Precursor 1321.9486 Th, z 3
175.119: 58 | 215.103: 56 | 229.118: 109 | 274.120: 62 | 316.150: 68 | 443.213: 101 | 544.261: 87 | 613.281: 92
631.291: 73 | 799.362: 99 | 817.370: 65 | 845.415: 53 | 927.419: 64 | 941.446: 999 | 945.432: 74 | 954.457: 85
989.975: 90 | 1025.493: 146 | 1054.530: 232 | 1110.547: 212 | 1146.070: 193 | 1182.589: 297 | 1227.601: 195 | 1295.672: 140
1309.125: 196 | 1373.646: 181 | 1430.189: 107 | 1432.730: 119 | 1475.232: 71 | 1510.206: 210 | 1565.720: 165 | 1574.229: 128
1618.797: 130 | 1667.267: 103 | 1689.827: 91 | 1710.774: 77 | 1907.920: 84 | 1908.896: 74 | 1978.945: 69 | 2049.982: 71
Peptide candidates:
1) LDVDTSWQC(cam)LEYYAGLAASMAGEHIQLPGGSFGYTR - confident
Modifications: carbamidomethylation on C9
Elemental formula: C176H259N45O56S2
Mass error: -0.1 ppm
Bond coverage: 23 of 35
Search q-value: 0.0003
Protein: 4-trimethylaminobutyraldehyde dehydrogenase (Aldh9a1, Q9JLJ3)
Location: 108-143
Organism: Rattus norvegicus
Precursor neutral mass: 3962.824 Da
Order taken from the database: L1-D2, V3-D4, G15-L16, S19-M20, G22-E23, P28-T35
Fragment annotation:
m/z 175.119: y1 +R
m/z 941.446: y9
m/z 1054.530: y10 +L
m/z 1182.589: y11 +Q
m/z 1295.672: y12 +I
m/z 1432.730: y13 +H
m/z 1618.797: y15 +GE
m/z 1689.827: y16 +A
m/z 845.415: y16^2
m/z 1907.920: y18 +SM
m/z 954.457: y18^2
m/z 1978.945: y19 +A
m/z 989.975: y19^2
m/z 2049.982: y20 +A
m/z 1025.493: y20^2
m/z 1110.547: y22^2 +GL
m/z 1146.070: y23^2 +A
m/z 1227.601: y24^2 +Y
m/z 1309.125: y25^2 +Y
m/z 1373.646: y26^2 +E
m/z 1430.189: y27^2 +L
m/z 1510.206: y28^2 +C(cam)
m/z 1574.229: y29^2 +Q
m/z 1667.267: y30^2 +W
m/z 229.118: b2 +LD
m/z 443.213: b4 +VD
m/z 544.261: b5 +T
m/z 631.291: b6 +S
m/z 817.370: b7 +W
m/z 945.432: b8 +Q
m/z 1565.720: y29-NH3^2
m/z 613.281: b6-H2O
m/z 799.362: b7-H2O
m/z 927.419: b8-H2O
m/z 215.103: int. DV
m/z 274.120: int. SW
m/z 316.150: int. VDT

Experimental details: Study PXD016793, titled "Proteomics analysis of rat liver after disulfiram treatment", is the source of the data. Sample from Rattus norvegicus. Recorded for this sample: strain: Sprague-Dawley; material: liver; treatment: disulfiram; dose: 100 mg/kg body weight; medium: standard diet; time: 12 weeks. Protease for the digest: trypsin. Instrument used: Q Exactive. Fragmentation used: HCD.